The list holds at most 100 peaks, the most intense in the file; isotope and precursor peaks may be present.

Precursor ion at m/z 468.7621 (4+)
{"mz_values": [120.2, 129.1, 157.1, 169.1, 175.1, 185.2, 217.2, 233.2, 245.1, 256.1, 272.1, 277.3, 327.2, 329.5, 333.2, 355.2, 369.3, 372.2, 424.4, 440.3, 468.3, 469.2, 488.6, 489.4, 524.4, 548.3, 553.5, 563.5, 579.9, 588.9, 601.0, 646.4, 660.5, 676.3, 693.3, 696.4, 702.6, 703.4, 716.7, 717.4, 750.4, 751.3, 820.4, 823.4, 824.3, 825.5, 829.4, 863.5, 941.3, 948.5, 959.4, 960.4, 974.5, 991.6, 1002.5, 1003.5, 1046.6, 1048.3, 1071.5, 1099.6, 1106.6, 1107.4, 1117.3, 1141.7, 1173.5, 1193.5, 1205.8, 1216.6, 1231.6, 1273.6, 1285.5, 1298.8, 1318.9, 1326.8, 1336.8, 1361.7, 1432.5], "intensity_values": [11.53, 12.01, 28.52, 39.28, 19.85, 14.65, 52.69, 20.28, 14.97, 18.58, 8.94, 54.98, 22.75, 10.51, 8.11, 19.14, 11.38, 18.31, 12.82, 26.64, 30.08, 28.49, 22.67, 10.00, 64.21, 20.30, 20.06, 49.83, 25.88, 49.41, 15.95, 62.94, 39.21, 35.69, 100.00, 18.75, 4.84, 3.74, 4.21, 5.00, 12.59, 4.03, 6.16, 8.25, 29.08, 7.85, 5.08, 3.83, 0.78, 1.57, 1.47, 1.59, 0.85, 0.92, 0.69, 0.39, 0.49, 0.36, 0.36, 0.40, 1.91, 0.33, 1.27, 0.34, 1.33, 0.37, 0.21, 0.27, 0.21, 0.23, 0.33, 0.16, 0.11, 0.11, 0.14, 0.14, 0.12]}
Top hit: ALK(ac)LLDEAERLGSTSAR
Estimated confidence: medium
Other candidates: (ac)-ALKLLDEAERLGSTSAR - very low
Observed mass: 1871.019 Da
Assigned peaks, taking the likeliest candidate: 157.1 -> a2 or y1-H2O, 175.1 -> y1, 185.2 -> b2, 327.2 -> a3, 333.2 -> y3, 355.2 -> b3, 424.4 -> y8++, 488.6 -> y9++, 524.4 -> y10++, 563.5 -> y15+++, 579.9 -> y11-H2O++, 588.9 -> y11++, 601.0 -> y16+++, 646.4 -> y12++, 676.3 -> b12++, 696.4 -> b6, 750.4 -> y14-H2O++, 829.4 -> y8-H2O

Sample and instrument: Proteins were subjected to digestion with trypsin. Acquisition: HCD on Orbitrap Fusion. Expect fragment mass errors of up to 0.5 m/z.